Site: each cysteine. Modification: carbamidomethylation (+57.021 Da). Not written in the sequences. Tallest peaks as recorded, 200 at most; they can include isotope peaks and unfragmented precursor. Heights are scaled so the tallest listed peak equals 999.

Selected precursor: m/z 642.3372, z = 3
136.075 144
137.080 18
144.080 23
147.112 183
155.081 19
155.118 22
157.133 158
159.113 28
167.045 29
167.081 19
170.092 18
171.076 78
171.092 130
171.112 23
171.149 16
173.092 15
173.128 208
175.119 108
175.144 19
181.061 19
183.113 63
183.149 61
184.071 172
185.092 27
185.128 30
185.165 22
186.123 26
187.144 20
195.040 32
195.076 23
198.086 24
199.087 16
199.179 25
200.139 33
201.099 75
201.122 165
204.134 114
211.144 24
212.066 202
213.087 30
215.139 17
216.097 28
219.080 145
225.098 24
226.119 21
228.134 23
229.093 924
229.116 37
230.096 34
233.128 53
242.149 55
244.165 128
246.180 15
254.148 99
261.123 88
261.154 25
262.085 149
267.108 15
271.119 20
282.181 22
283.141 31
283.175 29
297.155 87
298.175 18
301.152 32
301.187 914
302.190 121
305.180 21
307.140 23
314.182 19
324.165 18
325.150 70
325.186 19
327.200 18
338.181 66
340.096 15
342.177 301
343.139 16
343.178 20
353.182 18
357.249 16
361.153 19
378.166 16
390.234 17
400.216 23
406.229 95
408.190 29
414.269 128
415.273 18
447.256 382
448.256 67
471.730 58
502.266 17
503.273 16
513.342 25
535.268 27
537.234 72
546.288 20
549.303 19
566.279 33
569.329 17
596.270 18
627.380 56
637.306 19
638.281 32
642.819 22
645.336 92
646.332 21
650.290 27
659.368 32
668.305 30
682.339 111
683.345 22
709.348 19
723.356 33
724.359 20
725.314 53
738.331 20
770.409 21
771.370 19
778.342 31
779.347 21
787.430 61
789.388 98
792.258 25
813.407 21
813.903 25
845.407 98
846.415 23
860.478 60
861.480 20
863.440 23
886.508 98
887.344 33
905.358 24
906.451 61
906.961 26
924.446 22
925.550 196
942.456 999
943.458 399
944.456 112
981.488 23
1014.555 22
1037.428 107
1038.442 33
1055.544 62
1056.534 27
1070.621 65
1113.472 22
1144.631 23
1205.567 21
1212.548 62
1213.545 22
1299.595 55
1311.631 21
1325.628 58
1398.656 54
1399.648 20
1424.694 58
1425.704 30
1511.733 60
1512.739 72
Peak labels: 301.187 is y3 | 173.128 is a2 | 147.112 is y1 | 201.122 is b2 | 414.269 is y4 | 302.190 is y3 M+1 | 204.134 is y2 | 1512.739 is b14 M+1 | 183.113 is b2-H2O | 906.451 is y17^2+ | 1511.733 is b14 | 627.380 is y6 | 283.175 is y3-H2O | 186.123 is y2-H2O | 513.342 is y5 | 813.903 is y15^2+ M+1 | 1144.631 is y11 | 282.181 is b3-H2O | 813.407 is y15^2+ | 327.200 is int LNV | 415.273 is y4 M+1
Top hit: ISVTNEHSESTLNVLPGK (confident, 99%)
Modifications: none; Calculated mass: 1923.9902 Da; Error: -0.2 ppm; Matched intensity: 21%; Backbone bonds with an ion: 10 of 17; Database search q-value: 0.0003; Source protein: Phosphatidylinositol 4-kinase alpha (Pi4ka, E9Q3L2); Observed mass: 1923.990 Da; Order not fixed by the main ion series: T4-H7, S8-L12

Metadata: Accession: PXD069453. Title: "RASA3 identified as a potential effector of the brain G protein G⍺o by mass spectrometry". This sample is of Mus musculus origin. Recorded for this sample: material: whole brain lysate immunoprecipitate; treatment: anti-Gαo IP, GTPγS; dose: 100 µM nucleotide; extract: gel plug in-gel tryptic digest. Protease used: trypsin. Instrument of acquisition: Q Exactive Plus.